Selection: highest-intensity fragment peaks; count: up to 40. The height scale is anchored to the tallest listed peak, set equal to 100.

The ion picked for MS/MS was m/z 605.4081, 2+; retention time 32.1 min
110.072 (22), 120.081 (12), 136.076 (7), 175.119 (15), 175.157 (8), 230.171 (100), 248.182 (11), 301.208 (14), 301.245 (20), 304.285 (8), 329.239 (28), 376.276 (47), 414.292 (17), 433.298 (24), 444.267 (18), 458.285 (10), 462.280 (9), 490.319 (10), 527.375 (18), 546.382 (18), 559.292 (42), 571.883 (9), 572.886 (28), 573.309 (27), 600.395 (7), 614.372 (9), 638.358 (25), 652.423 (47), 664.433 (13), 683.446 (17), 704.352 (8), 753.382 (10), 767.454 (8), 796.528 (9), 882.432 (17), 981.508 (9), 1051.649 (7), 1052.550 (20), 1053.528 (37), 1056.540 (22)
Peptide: (tmt)-AILHLGK(tmt)
Estimated probability: 99%
Elemental formula: C51[13C]8H102N12[15N]2O12; Backbone bonds with an ion: 6 of 6; Source protein: Protein HTATIP2 (Htatip2, B0BNF8); Location: 229-235; Organism: Rattus norvegicus; Observed mass: 1208.802 Da; Order not fixed by the main ion series: none
Fragment matches: {"110.072": "immonium H", "230.171": "cleaved tag", "301.208": "b1", "376.276": "y1", "414.292": "b2", "433.298": "y2", "527.375": "b3", "546.382": "y3", "664.433": "b4", "683.446": "y4", "796.528": "y5"}

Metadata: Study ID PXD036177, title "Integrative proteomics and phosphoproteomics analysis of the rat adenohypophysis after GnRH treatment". Derived from Rattus norvegicus. Sample conditions: material: adenohypophysis; multiplexed conditions: negative control and GnRH (gonadorelin) treated. The protease used was trypsin. The instrument in this experiment was Q Exactive HF; ions were fragmented by HCD.